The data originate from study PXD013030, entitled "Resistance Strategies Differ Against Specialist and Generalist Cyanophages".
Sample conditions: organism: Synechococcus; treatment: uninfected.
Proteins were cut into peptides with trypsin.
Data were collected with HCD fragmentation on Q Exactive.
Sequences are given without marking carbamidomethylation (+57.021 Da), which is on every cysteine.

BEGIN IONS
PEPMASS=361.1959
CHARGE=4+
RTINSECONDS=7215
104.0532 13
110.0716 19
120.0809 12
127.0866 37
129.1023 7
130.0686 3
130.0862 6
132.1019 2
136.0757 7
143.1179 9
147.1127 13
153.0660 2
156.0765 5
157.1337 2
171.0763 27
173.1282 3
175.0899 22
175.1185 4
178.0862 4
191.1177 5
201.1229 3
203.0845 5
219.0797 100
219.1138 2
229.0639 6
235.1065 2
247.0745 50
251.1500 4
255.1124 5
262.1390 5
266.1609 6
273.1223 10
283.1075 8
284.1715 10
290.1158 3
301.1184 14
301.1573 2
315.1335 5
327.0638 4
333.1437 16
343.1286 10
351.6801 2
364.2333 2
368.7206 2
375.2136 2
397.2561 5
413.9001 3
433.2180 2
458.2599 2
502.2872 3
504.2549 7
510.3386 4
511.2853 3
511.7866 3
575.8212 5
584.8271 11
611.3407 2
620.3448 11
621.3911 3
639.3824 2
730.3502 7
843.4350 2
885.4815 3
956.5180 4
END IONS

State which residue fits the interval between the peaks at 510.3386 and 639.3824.
The peaks are 129.0438 apart, matching glutamate (E) with residue mass 129.0426.

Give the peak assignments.
147.1127 y1+ | 284.1715 y2+ | 397.2561 y3+ | 510.3386 y4+ | 639.3824 y5+ | 368.7206 y6++ | 584.8271 y9++ | 620.3448 y10++ | 413.9001 y10+++ | 203.0845 b2+ | 129.1023 y1-H2O+ | 130.0862 y1-NH3+ | 266.1609 y2-H2O+ | 502.2872 y8-H2O++ | 575.8212 y9-H2O++ | 611.3407 y10-H2O++ | 175.0899 a2+ | 364.2333 int LLH | 375.2136 int AFR | 433.2180 int FRE | 504.2549 int AFRE | 104.0532 imm. M | 110.0716 imm. H | 120.0809 imm. F

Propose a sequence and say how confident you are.
AMAFREPELLHK 99%

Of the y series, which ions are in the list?
y1, y2, y3, y4, y5, y6, y9 and y10.

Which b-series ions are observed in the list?
b2.

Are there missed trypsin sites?
Count: 1. Location: after R5.